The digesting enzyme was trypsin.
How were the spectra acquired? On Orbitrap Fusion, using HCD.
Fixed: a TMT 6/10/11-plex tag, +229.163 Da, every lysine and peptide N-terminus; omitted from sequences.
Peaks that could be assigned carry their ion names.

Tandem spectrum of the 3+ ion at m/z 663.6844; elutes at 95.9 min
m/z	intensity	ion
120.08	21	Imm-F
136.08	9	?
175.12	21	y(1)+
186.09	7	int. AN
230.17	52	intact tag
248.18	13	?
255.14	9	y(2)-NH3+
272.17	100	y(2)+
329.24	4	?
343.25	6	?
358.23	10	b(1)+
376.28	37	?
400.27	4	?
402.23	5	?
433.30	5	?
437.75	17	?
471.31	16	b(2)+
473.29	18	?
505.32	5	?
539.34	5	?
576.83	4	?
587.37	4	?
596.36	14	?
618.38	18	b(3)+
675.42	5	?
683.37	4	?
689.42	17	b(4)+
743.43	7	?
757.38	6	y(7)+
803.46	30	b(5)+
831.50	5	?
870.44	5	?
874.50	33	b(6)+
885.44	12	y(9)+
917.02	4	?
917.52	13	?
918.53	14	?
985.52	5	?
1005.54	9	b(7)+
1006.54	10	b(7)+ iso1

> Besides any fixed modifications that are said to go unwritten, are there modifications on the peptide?
Modifications to report: none.

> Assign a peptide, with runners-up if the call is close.
QLFANAMVGAGLAEDPR
Reliability: 0.99

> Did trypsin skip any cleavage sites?
Missed cleavages: none.

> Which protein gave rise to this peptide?
Heat shock protein 75 kDa, mitochondrial (Trap1, A1Z6L9), residues 658 to 674.

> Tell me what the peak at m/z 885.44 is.
The peak at m/z 885.44 is y(9)+: the last 9 residues (GAGLAEDPR), charge 1+.

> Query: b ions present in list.
b1, b2, b3, b4, b5, b6 and b7.